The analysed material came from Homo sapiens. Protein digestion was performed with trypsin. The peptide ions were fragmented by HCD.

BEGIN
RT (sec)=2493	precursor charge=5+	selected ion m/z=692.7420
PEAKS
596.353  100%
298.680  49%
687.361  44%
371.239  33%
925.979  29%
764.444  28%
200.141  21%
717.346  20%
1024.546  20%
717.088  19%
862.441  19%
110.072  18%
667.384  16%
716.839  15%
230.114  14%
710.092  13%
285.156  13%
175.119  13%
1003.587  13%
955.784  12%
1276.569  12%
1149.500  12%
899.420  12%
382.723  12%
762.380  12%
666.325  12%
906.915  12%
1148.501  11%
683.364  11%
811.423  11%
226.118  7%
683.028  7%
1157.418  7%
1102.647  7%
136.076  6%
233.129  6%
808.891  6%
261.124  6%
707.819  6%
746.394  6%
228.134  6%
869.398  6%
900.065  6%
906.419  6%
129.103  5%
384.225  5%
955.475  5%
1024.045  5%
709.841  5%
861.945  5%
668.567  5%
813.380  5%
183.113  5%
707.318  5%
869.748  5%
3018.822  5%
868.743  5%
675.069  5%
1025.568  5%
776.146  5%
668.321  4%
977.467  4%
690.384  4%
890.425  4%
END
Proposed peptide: TQEHGLFYGDQHPGMLHEMVKPYPAPQPVR (probable, 90%)
PTMs: none
Theoretical neutral mass: 3458.6652 Da
Matched intensity: 55%
Protein match: Angiomotin-like protein 1 (AMOTL1, Q8IY63)
Protein positions: 327-356
Protein's organism: Homo sapiens
Residues the ladder does not order: T1-Q2, E3-L6, Y8-D10, P13-L16, H17-K21, P22-Y23, P26-Q27, P28-V29
Matched peaks: y5 = 596.353 | y5++ = 298.680 | y3 = 371.239 | y7 = 764.444 | y9 = 1024.546 | H immonium = 110.072 | y6 = 667.384 | b2 = 230.114 | y1 = 175.119 | b11 = 1276.569 | b10 M+1 = 1149.500 | b23+++ = 899.420 | y7++ = 382.723 | b6 = 666.325 | b16++ M+1 = 906.915 | b10 = 1148.501 | y12-NH3++ = 683.364 | int PQ = 226.118 | y18+++ = 683.028 | Y immonium = 136.076 | int PY-CO = 233.129 | int PY = 261.124 | b12++ M+1 = 707.819 | b16++ = 906.419 | y18++ = 1024.045 | b7 = 813.380 | b12++ = 707.318